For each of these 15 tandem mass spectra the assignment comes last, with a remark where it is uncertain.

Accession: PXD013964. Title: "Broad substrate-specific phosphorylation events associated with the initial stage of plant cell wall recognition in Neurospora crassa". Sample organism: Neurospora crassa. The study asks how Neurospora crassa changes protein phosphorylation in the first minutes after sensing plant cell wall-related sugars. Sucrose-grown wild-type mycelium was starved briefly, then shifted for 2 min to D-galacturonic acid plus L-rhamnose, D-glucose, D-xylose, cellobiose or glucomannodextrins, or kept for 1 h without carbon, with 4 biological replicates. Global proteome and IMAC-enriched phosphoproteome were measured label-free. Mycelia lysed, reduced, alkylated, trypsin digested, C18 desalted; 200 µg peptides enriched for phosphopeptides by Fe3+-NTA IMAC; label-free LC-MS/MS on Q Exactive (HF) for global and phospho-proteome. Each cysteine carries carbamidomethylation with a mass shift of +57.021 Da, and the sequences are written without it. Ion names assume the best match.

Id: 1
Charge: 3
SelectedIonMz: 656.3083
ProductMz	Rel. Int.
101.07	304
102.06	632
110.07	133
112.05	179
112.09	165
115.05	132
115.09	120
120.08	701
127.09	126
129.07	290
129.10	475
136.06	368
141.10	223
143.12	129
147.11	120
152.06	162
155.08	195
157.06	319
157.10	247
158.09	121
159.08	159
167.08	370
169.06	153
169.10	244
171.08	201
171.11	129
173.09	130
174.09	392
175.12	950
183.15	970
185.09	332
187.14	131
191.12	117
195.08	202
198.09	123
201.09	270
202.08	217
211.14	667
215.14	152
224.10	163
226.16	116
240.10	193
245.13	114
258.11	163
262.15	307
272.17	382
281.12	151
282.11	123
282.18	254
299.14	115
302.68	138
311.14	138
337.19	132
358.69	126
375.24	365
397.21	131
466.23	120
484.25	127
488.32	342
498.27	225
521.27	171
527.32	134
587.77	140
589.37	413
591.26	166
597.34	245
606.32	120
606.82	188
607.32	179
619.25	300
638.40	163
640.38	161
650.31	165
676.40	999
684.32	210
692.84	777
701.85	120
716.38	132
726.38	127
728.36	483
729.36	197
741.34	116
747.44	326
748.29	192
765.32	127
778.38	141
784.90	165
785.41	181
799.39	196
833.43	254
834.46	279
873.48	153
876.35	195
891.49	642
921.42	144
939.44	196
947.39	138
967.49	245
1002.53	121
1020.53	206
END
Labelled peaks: 175.12 -> y1+ +R | 262.15 -> y2+ +S | 375.24 -> y3+ +L | 488.32 -> y4+ +L | 589.37 -> y5+ +T | 676.40 -> y6+ +S | 747.44 -> y7+ +A | 834.46 -> y8+ +S | 891.49 -> y9+ +G | 1020.53 -> y10+ +E | 185.09 -> b2+ +SP | 619.25 -> b6+ | 748.29 -> b7+ +E | 876.35 -> b8+ +Q | 947.39 -> b9+ +A | 158.09 -> y1-NH3+ | 245.13 -> y2-NH3+ | 873.48 -> y9-H2O+ | 1002.53 -> y10-H2O+ | 167.08 -> b2-H2O+ | 521.27 -> b6-H3PO4+ | 778.38 -> b8-H3PO4+ | 157.10 -> a2+ | 591.26 -> a6+ | 650.31 -> parent-H2O+++ | 240.10 -> internal AEG-H2O | 258.11 -> internal AEG | 397.21 -> internal PGIE | 101.07 -> imm Q | 102.06 -> imm E | 112.09 -> imm R-NH3
Candidates, best first:
- SPS[Phospho]PGIEQAEGSASTLLSR (70%)
- S[Phospho]PSPGIEQAEGSASTLLSR (30%)

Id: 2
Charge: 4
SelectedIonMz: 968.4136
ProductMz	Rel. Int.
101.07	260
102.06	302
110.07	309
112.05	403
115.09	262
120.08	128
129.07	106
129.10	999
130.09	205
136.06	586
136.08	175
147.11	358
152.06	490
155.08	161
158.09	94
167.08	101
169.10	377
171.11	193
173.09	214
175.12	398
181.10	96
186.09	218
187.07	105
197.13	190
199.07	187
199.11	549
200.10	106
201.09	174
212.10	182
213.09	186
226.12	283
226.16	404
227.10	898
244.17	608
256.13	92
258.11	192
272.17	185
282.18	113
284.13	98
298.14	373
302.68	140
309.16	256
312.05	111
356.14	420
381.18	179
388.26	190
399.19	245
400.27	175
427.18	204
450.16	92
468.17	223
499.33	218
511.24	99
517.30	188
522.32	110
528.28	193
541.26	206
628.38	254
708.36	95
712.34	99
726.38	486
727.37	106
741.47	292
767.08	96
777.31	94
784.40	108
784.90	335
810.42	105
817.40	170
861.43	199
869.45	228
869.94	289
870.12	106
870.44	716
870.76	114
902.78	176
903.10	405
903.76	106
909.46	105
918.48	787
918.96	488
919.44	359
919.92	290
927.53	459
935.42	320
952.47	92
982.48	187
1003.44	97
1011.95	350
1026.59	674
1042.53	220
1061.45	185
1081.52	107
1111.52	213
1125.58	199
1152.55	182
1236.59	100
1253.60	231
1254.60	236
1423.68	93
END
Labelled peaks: none
Candidates, best first: none found

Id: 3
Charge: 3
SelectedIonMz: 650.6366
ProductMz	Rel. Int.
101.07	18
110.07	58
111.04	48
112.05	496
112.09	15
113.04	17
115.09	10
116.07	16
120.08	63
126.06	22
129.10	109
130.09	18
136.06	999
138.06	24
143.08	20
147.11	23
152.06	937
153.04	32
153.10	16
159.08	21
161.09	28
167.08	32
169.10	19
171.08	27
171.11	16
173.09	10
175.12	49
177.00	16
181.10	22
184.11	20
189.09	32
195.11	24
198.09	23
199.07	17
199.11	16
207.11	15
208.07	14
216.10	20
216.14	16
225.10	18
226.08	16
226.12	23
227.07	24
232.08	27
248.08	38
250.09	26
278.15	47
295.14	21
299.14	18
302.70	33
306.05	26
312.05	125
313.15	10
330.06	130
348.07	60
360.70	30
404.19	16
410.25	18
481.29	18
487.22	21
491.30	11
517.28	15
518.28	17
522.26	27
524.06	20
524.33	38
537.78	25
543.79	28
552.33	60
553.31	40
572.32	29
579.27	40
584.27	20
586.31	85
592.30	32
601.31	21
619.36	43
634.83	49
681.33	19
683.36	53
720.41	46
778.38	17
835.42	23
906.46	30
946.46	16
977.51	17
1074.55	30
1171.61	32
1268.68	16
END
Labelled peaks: none
Candidates, best first: no reliable match

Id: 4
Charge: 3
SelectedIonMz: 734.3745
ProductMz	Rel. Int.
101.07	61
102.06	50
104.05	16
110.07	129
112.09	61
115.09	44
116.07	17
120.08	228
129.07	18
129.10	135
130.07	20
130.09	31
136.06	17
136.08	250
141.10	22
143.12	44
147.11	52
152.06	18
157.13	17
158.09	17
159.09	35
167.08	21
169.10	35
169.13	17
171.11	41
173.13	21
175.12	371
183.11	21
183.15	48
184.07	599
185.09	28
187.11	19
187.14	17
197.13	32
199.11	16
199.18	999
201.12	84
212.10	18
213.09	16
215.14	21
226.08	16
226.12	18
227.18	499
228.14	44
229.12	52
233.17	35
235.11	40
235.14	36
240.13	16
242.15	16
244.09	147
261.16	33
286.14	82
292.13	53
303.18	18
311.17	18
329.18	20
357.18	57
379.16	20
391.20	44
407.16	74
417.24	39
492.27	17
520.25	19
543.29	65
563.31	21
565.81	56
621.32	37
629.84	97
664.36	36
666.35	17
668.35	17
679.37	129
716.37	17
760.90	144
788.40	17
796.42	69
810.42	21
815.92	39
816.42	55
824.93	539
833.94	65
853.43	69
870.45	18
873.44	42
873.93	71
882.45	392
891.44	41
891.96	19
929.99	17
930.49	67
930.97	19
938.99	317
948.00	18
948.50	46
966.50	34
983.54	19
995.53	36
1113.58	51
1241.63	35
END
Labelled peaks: 175.12 -> y1+ +R | 417.24 -> y3+ +LE | 873.93 -> y15++ | 227.18 -> b2+ +LL | 158.09 -> y1-NH3+ | 543.29 -> y5-H3PO4+ | 870.45 -> y8-H3PO4+ | 983.54 -> y9-H3PO4+ | 492.27 -> y9-H3PO4++ | 565.81 -> y10-H3PO4++ | 629.84 -> y11-H3PO4++ | 679.37 -> y12-H3PO4++ | 760.90 -> y13-H3PO4++ | 796.42 -> y14-H3PO4++ | 824.93 -> y15-H3PO4++ | 882.45 -> y16-H3PO4++ | 938.99 -> y17-H3PO4++ | 995.53 -> y18-H3PO4++ | 199.18 -> a2+ | 129.07 -> internal GA | 143.12 -> internal LG-CO | 171.11 -> internal LG | 201.12 -> internal ID-CO | 228.14 -> internal VQ | 229.12 -> internal ID | 233.17 -> internal FL-CO | 235.11 -> internal AY | 244.09 -> internal DGA | 261.16 -> internal FL | 286.14 -> internal IDG | 292.13 -> internal GAY | 357.18 -> internal IDGA | 391.20 -> internal YVQ | 407.16 -> internal DGAY | 101.07 -> imm Q | 102.06 -> imm E | 112.09 -> imm R-NH3 | 120.08 -> imm F | 136.08 -> imm Y
Candidates, best first:
- LLIDGAYVQFLGNRGS[Phospho]LER (99%)
Molecular formula: C95H154N27O31P; Calculated mass: 2200.1042 Da; Order not shown by the fragments: I3-D4, G5-S16, L17-E18

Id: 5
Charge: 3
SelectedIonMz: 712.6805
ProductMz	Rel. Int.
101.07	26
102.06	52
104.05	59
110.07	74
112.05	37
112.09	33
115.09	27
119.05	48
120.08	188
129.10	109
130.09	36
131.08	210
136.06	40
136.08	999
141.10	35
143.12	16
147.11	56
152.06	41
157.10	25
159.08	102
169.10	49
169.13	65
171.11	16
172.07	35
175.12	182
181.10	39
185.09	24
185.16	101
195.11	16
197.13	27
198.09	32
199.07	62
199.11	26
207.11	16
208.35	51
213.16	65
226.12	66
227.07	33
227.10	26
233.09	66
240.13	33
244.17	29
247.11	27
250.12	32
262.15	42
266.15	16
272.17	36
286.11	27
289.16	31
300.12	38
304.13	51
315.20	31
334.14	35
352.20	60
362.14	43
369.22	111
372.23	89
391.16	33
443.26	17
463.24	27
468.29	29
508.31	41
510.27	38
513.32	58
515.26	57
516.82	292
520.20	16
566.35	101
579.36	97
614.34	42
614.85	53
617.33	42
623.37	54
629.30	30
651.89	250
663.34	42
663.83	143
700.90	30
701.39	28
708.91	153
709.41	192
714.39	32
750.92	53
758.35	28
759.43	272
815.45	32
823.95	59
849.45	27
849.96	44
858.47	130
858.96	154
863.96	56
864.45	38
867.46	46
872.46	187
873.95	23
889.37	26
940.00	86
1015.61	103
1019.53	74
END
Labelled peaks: none
Candidates, best first: none found

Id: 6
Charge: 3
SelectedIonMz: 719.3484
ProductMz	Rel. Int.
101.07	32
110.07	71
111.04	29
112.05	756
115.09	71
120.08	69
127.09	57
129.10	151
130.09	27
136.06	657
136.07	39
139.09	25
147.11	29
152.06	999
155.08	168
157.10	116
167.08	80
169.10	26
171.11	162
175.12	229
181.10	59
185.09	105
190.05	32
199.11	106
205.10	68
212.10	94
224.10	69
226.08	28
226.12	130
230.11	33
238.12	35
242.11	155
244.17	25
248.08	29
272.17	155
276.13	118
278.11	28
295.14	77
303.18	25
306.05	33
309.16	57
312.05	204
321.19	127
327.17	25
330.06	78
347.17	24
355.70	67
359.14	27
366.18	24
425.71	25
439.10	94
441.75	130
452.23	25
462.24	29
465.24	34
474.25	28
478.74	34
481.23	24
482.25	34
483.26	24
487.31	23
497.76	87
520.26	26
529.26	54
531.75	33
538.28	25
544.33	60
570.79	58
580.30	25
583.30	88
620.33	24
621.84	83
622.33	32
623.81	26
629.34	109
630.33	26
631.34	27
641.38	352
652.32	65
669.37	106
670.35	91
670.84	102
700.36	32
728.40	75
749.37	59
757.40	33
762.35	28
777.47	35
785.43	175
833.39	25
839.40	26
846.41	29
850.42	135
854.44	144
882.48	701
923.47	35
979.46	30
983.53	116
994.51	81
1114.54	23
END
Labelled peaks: 175.12 -> y1+ +R | 303.18 -> y2+ +Q | 487.31 -> y4+ +AL | 544.33 -> y5+ +G | 641.38 -> y6+ +P | 321.19 -> y6++ | 728.40 -> y7+ +S | 785.43 -> y8+ +G | 882.48 -> y9+ +P | 441.75 -> y9++ | 983.53 -> y10+ +T | 979.46 -> y18++ | 199.11 -> b2+ +TP | 583.30 -> b5+ +NNR | 355.70 -> y7-H2O++ | 483.26 -> y10-H2O++ | 181.10 -> b2-H2O+ | 295.14 -> b3-H2O+ | 850.42 -> b8-H3PO4+ | 425.71 -> b8-H3PO4++ | 171.11 -> a2+ | 224.10 -> internal PGS-H2O | 226.12 -> internal PGA | 242.11 -> internal PGS | 309.16 -> internal PQT-H2O | 327.17 -> internal PQT | 482.25 -> internal PNNR | 101.07 -> imm Q
Candidates, best first:
- TPNNRPTS[Phospho]PQTPGSPGALQR (80%)
- TPNNRPT[Phospho]SPQTPGSPGALQR (15%)

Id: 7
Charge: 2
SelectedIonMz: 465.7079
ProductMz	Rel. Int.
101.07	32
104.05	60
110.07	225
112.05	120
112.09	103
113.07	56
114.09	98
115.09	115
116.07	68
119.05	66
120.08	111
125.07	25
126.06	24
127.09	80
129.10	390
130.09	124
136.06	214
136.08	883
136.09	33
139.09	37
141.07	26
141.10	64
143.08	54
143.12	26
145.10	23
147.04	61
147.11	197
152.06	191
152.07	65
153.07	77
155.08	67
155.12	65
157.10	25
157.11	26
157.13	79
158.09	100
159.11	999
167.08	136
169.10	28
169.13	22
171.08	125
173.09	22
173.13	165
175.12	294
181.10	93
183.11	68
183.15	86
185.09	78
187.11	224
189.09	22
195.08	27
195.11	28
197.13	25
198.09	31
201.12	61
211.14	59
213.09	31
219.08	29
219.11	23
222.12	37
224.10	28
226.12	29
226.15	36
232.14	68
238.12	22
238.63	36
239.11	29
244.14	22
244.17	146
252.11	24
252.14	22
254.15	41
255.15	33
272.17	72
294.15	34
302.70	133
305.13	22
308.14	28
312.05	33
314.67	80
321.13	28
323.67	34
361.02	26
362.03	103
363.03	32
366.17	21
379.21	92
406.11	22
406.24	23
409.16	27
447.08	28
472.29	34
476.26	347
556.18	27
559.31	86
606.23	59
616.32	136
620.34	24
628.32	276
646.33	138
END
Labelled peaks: 175.12 -> y1+ +R | 232.14 -> y2+ +G | 379.21 -> y3+ +F | 476.26 -> y4+ +P | 238.63 -> y4++ | 187.11 -> b2+ +SV | 157.11 -> y1-H2O+ | 158.09 -> y1-NH3+ | 646.33 -> y6-H3PO4+ | 323.67 -> y6-H3PO4++ | 169.10 -> b2-H2O+ | 159.11 -> a2+ | 112.09 -> imm R-NH3 | 120.08 -> imm F
Candidates, best first:
- SVST[Phospho]PFGR (85%)
- SVS[Phospho]TPFGR (15%)
Molecular formula: C37H60N11O15P; Calculated mass: 929.4008 Da; Order not shown by the fragments: S1-V2, S3-T4

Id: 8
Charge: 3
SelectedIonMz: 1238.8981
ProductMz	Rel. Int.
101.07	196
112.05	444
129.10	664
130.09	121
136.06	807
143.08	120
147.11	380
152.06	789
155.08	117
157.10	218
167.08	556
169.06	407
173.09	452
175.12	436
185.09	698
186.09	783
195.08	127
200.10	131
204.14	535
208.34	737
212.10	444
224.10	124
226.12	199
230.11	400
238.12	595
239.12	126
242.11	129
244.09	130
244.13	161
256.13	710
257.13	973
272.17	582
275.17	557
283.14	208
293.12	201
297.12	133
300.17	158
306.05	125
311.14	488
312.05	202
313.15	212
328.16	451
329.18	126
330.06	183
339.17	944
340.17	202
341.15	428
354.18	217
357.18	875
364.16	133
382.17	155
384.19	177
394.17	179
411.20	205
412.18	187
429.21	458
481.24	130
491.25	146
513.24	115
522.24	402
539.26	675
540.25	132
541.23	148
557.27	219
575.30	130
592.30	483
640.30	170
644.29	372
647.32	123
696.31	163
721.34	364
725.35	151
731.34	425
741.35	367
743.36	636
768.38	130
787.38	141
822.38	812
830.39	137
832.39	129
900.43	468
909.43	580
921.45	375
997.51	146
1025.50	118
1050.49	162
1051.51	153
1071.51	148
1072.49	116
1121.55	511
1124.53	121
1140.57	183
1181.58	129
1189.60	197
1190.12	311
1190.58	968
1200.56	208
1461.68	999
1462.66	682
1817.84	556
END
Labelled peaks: none
Candidates, best first: unknown

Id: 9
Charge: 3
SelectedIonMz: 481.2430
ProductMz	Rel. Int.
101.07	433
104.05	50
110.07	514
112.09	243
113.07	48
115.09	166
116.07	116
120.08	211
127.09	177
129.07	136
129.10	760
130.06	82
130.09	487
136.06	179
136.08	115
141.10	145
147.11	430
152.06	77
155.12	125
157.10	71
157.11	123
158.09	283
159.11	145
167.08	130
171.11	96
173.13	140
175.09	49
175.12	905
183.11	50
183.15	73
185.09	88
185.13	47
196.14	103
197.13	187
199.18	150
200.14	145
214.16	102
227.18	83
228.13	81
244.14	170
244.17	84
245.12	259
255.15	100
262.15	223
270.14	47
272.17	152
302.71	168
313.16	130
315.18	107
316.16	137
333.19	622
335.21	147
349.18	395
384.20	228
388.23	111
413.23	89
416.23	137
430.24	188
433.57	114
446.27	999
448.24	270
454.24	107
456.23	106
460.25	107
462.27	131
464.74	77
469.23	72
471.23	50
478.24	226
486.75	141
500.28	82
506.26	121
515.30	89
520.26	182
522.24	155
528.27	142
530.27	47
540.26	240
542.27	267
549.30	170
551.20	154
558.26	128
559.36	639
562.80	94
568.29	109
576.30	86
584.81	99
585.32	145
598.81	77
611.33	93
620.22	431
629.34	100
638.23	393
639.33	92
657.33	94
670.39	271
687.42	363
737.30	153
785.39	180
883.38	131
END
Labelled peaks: 175.12 -> y1+ +R | 262.15 -> y2+ +S | 333.19 -> y3+ +A | 446.27 -> y4+ +L | 559.36 -> y5+ +I | 687.42 -> y6+ +Q | 244.14 -> b2+ +RS | 883.38 -> b8+ | 157.11 -> y1-H2O+ | 158.09 -> y1-NH3+ | 245.12 -> y2-NH3+ | 315.18 -> y3-H2O+ | 316.16 -> y3-NH3+ | 670.39 -> y6-NH3+ | 335.21 -> y6-H2O++ | 313.16 -> b3-H3PO4+ | 384.20 -> b4-H3PO4+ | 471.23 -> b5-H3PO4+ | 551.20 -> b5-H2O+ | 558.26 -> b6-H3PO4+ | 638.23 -> b6-H2O+ | 657.33 -> b7-H3PO4+ | 737.30 -> b7-H2O+ | 785.39 -> b8-H3PO4+ | 585.32 -> b12-H3PO4++ | 101.07 -> imm Q | 112.09 -> imm R-NH3
Candidates, best first:
- RSS[Phospho]ASSVQILASR (80%)
- RS[Phospho]SASSVQILASR (15%)

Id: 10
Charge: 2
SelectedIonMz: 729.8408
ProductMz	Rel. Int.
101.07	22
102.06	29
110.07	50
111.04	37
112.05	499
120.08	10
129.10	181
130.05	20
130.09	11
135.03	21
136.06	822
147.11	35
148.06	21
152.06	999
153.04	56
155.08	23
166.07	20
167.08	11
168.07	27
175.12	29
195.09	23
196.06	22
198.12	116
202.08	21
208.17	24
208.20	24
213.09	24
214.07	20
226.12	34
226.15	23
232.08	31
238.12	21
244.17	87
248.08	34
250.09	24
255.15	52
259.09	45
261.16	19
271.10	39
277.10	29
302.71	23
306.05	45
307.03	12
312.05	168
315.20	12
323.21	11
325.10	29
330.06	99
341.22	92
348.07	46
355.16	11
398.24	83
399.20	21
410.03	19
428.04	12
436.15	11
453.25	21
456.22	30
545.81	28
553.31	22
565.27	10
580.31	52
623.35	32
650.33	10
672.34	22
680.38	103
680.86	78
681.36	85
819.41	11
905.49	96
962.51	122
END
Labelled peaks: 147.11 -> y1+ +K | 244.17 -> y2+ +P | 341.22 -> y3+ +P | 398.24 -> y4+ +G | 623.35 -> y6+ +PQ | 680.38 -> y7+ +G | 905.49 -> y9+ +PQ | 453.25 -> y9++ | 962.51 -> y10+ +G | 545.81 -> y11++ +K | 202.08 -> b2+ +SN | 129.10 -> y1-H2O+ | 130.09 -> y1-NH3+ | 226.15 -> y2-H2O+ | 323.21 -> y3-H2O+ | 580.31 -> y12-H3PO4++ | 271.10 -> b3-H3PO4+ | 399.20 -> b4-H3PO4+ | 456.22 -> b5-H3PO4+ | 680.86 -> parent-H3PO4++ | 565.27 -> internal PQGPQG | 101.07 -> imm Q | 681.36 -> parent-H3PO4++ M+1
Candidates, best first:
- SNS[Phospho]KGPQGPQGPPK (90%)
- S[Phospho]NSKGPQGPQGPPK (10%)
Molecular formula: C58H96N19O23P; Calculated mass: 1457.6664 Da; Order not shown by the fragments: S1-N2, P6-Q7, P9-Q10

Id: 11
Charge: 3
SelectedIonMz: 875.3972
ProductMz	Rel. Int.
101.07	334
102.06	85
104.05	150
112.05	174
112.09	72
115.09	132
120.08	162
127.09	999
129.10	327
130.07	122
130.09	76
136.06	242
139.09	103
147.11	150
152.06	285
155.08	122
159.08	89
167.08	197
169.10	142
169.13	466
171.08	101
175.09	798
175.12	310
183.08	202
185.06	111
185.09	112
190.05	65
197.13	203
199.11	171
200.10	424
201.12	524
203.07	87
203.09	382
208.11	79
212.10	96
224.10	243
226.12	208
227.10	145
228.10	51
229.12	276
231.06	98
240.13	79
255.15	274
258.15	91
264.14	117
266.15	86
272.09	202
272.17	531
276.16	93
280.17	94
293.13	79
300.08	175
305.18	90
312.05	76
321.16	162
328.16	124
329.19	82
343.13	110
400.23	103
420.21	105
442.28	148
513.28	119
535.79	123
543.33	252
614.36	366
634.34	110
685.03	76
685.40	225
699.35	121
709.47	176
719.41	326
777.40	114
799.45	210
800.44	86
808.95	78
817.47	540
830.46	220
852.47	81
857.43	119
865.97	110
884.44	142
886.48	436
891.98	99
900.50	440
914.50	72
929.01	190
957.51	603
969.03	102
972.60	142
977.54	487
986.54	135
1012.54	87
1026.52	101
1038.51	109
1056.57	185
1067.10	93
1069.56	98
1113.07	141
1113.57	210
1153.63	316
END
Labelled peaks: none
Candidates, best first: no reliable match

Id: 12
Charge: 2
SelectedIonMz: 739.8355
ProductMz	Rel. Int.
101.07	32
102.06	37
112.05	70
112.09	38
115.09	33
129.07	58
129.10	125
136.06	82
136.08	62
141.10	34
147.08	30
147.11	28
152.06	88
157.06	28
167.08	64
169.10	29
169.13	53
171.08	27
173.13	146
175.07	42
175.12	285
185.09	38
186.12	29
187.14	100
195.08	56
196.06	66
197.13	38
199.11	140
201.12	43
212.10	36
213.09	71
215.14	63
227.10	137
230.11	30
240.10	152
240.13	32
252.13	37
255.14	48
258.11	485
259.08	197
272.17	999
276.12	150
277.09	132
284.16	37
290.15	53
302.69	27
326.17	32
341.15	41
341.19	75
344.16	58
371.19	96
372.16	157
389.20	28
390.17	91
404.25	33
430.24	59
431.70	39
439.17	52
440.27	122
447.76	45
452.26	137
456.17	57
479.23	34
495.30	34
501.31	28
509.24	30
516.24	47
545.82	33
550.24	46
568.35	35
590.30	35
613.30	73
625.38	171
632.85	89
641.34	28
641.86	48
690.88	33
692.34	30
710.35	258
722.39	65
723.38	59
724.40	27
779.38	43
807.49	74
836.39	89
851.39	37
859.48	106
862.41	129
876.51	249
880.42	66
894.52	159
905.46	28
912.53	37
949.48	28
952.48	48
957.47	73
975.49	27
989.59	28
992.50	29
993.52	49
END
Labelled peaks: 175.12 -> y1+ +R | 272.17 -> y2+ +P | 439.17 -> y3+ +S[Phospho] | 175.07 -> b2+ +SS | 276.12 -> b3+ +T | 389.20 -> b4+ +L | 255.14 -> y2-NH3+ | 341.19 -> y3-H3PO4+ | 440.27 -> y4-H3PO4+ | 568.35 -> y5-H3PO4+ | 625.38 -> y6-H3PO4+ | 905.46 -> y8-H3PO4+ | 992.50 -> y9-H3PO4+ | 157.06 -> b2-H2O+ | 258.11 -> b3-H2O+ | 371.19 -> b4-H2O+ | 147.08 -> a2+ | 112.09 -> imm R-NH3
Candidates, best first:
- SSTLSS[Phospho]LGKVS[Phospho]PR (60%)
- SSTLS[Phospho]SLGKVS[Phospho]PR (40%)

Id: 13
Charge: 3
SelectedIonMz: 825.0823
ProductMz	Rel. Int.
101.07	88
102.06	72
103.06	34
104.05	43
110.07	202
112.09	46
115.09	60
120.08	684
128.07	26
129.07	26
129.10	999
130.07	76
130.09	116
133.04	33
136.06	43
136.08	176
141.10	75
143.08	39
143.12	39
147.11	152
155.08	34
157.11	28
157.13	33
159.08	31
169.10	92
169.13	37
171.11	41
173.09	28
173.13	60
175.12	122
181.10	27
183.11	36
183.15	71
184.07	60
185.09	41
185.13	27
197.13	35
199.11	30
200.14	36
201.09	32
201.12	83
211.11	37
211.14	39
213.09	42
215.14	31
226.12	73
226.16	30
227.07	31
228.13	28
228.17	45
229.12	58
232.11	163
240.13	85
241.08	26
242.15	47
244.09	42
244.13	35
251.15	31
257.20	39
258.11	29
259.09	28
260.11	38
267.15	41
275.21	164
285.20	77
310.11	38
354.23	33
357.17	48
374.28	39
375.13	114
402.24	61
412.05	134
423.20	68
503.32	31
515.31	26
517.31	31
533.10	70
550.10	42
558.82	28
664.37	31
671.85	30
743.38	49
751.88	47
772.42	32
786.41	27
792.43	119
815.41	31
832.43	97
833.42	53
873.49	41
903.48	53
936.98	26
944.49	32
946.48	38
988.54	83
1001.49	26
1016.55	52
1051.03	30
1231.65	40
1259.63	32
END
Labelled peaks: 147.11 -> y1+ +K | 275.21 -> y2+ +K | 374.28 -> y3+ +V | 503.32 -> y4+ +E | 873.49 -> y7+ +IQE | 988.54 -> y8+ +D | 558.82 -> y9++ +K | 1231.65 -> y10+ +D | 772.42 -> y13++ +ALQ | 285.20 -> b2+ +RK | 129.10 -> y1-H2O+ | 130.09 -> y1-NH3+ | 257.20 -> y2-H2O+ | 671.85 -> y11-NH3++ | 354.23 -> b3-H3PO4+ | 228.13 -> b4-H3PO4++ | 832.43 -> b7-H3PO4+ | 903.48 -> b8-H3PO4+ | 1016.55 -> b9-H3PO4+ | 1259.63 -> b11-H3PO4+ | 751.88 -> b13-H3PO4++ | 936.98 -> b16-H3PO4++ | 1001.49 -> b17-H3PO4++ | 1051.03 -> b18-H3PO4++ | 792.43 -> parent-H3PO4+++ | 357.17 -> internal LQD | 101.07 -> imm Q | 102.06 -> imm E | 112.09 -> imm R-NH3 | 136.08 -> imm Y
Candidates, best first:
- RKS[Phospho]TVYDALQDKDIQEEVKK (75%)
- RKST[Phospho]VYDALQDKDIQEEVKK (25%)

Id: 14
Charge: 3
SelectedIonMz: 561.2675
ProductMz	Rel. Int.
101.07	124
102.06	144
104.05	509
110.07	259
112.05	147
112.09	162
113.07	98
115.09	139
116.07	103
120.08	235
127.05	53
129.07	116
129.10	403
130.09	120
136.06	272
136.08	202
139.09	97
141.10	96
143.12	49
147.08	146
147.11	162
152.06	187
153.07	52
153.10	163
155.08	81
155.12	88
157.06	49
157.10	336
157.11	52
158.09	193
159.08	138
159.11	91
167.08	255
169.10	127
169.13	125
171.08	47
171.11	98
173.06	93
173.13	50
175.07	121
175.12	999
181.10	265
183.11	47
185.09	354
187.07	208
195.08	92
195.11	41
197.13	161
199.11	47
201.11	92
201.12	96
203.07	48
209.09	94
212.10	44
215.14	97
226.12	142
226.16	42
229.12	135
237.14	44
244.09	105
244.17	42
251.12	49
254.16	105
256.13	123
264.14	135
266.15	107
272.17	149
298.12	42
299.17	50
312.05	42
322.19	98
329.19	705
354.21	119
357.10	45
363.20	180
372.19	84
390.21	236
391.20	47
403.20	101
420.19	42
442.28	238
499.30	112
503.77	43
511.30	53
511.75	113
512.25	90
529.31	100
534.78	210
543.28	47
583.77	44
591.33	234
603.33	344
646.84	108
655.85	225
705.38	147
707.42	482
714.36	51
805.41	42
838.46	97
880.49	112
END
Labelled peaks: none
Candidates, best first: not identified

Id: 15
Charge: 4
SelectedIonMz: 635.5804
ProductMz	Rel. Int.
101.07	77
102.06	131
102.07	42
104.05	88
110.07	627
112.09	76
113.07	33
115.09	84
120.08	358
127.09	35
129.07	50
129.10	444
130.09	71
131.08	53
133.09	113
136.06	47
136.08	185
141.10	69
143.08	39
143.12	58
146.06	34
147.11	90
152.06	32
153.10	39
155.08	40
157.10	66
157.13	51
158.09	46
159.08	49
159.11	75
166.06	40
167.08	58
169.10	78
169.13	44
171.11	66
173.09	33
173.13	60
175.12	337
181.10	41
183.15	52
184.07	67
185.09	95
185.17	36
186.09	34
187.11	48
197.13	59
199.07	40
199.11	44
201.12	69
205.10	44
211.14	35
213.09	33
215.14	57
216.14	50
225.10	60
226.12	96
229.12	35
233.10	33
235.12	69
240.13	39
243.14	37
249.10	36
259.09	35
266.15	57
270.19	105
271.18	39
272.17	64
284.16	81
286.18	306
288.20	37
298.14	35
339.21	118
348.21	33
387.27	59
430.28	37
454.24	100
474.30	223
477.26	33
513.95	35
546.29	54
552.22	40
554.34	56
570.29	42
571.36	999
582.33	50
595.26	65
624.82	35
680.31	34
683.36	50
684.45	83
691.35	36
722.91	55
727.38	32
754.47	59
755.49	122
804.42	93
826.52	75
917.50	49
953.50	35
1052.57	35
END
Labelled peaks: 175.12 -> y1+ +R | 288.20 -> y2+ +L | 387.27 -> y3+ +V | 474.30 -> y4+ +S | 571.36 -> y5+ +P | 286.18 -> y5++ | 684.45 -> y6+ +L | 755.49 -> y7+ +A | 826.52 -> y8+ +A | 270.19 -> b2+ +RL | 552.22 -> b4+ +S[Phospho]D | 680.31 -> b5+ +K | 683.36 -> b11++ | 158.09 -> y1-NH3+ | 271.18 -> y2-NH3+ | 554.34 -> y5-NH3+ | 127.09 -> b2-NH3++ | 339.21 -> b3-H3PO4+ | 454.24 -> b4-H3PO4+ | 582.33 -> b5-H3PO4+ | 348.21 -> b6-H3PO4++ | 953.50 -> b8-H3PO4+ | 477.26 -> b8-H3PO4++ | 1052.57 -> b9-H3PO4+ | 266.15 -> internal PSV-H2O | 284.16 -> internal PSV | 102.06 -> imm E | 104.05 -> imm M | 112.09 -> imm R-NH3
Candidates, best first:
- RLS[Phospho]DKLEEVSKDTMAALPSVLR as its M+1 isotope (99%)
Molecular formula: C105H185N30O38PS; Calculated mass: 2537.2924 Da; Order not shown by the fragments: R1-L2, S3-D4, L6-K11, D12-M14